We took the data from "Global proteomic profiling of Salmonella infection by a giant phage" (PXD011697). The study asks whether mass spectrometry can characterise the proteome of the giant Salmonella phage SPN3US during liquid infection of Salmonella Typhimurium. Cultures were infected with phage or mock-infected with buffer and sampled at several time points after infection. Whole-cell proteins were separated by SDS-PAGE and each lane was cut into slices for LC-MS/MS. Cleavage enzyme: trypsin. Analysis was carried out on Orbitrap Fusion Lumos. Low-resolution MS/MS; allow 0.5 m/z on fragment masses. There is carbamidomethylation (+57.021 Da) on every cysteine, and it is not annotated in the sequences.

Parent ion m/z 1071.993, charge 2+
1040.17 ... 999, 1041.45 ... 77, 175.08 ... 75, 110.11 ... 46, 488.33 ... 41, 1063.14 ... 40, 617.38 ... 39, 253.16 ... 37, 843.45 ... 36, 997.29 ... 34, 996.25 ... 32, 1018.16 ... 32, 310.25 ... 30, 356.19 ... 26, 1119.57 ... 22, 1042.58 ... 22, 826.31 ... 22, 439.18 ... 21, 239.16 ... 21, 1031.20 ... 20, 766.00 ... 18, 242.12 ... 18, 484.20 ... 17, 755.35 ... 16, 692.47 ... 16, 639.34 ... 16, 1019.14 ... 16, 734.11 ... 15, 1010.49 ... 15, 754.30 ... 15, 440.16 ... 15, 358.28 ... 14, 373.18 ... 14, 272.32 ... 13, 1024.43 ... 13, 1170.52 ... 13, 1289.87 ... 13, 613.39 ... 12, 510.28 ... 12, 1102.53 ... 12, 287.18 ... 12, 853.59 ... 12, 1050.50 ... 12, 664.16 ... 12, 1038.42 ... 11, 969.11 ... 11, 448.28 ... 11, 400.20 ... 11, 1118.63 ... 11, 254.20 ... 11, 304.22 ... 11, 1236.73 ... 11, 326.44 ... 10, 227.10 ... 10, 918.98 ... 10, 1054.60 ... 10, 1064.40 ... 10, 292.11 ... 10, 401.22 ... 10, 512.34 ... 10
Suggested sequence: (pyro)-QMLQEM(ox)GREPTPEELAER
Match confidence: 98%
Runners-up: -
Intensity explained: 17% | Backbone bonds with an ion: 6 of 17 | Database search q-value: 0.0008 | Measured neutral mass: 2141.971 Da | Order taken from the database: Q1-L3, Q4-E9, P10-T11, P12-E13, L15-E17
What each peak is: 175.08: y_1, 356.19: b_3, 488.33: y_4, 617.38: y_5, 826.31: y_7-NH3, 843.45: y_7, 1041.45: y_9, 1042.58: y_9 13C, 1063.14: precursor-H2O^2+